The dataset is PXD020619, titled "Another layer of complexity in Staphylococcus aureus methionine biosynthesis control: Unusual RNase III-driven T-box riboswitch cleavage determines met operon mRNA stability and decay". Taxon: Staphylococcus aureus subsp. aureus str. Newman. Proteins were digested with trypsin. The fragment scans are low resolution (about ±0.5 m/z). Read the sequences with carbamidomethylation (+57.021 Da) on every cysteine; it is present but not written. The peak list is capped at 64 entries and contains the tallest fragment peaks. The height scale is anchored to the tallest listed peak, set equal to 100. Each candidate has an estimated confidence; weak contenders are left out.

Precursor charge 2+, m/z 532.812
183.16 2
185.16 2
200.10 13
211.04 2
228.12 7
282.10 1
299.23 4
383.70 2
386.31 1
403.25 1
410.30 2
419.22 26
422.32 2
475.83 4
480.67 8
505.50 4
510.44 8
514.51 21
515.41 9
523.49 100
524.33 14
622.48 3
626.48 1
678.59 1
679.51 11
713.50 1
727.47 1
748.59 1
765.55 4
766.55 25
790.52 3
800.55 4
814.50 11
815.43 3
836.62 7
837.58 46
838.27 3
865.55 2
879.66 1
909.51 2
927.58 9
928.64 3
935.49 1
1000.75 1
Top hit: NIASGSITK(+8.01)R(+10.01)
Reliability: 99%
Modifications: a heavy SILAC label on K9 and a heavy SILAC label on R10
Monoisotopic mass: 1063.6105 Da
Backbone bonds with an ion: 7 of 9
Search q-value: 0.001
From protein: Phosphoribosylaminoimidazole-succinocarboxamide synthase (purC, A6QFS5)
Position in protein: 92-101
Species: Staphylococcus aureus
Residues whose order the peaks leave open: S6-I7, T8-K9
Matched peaks: y1+ (185.16) | a2+ (200.10) | b2+ (228.12) | b3+ (299.23) | b4+ (386.31) | y8-H2O++ (410.30) | y8++ (419.22) | y3+ (422.32) | y9++ (475.83) | p-H2O++ (523.49) | y5+ (622.48) | y6+ (679.51) | b8-NH3+ (727.47) | y7+ (766.55) | y8+ (837.58)